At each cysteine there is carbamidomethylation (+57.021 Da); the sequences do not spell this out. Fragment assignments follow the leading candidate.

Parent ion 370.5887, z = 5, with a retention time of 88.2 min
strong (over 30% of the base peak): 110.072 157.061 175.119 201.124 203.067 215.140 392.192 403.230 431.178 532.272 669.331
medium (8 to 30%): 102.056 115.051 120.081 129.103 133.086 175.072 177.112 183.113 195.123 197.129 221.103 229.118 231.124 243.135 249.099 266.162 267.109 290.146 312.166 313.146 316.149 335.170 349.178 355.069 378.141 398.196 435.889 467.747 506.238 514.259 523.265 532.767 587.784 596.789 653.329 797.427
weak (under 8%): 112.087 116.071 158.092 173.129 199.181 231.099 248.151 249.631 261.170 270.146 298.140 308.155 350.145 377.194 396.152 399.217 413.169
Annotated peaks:
  102.056 immonium E
  110.072 immonium H
  112.087 immonium R-NH3
  158.092 y1-NH3
  175.072 a2
  175.119 y1
  201.124 DI-CO internal
  203.067 b2
  215.140 LE-CO internal
  229.118 DI internal
  243.135 LE internal
  249.099 EH-H2O internal
  266.162 HK internal
  267.109 EH internal
  290.146 y2
  298.140 b3-H2O
  312.166 y7+++
  316.149 b3
  335.170 y5++
  378.141 EEH-H2O internal
  396.152 EEH internal
  398.196 y9+++
  399.217 y6++
  403.230 y3
  413.169 b4-H2O
  431.178 b4
  435.889 y10+++
  467.747 y7++
  514.259 y4-H2O
  523.265 y8-H2O++
  532.272 y4
  587.784 y9-H2O++
  596.789 y9++
  653.329 y10++
  669.331 y5
  797.427 y6
Hits: {"SDIDLLEEHKHELDR": 0.99}
PTMs: none
Molecular formula: C78H125N23O29
Calculated mass: 1847.9014 Da
Precursor mass error: +3.1 ppm
Intensity explained: 70%
Cleavages seen: 12 of 14
Measured neutral mass: 1847.907 Da

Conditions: Sample from Homo sapiens. The digestion used trypsin. The spectra were recorded with HCD fragmentation.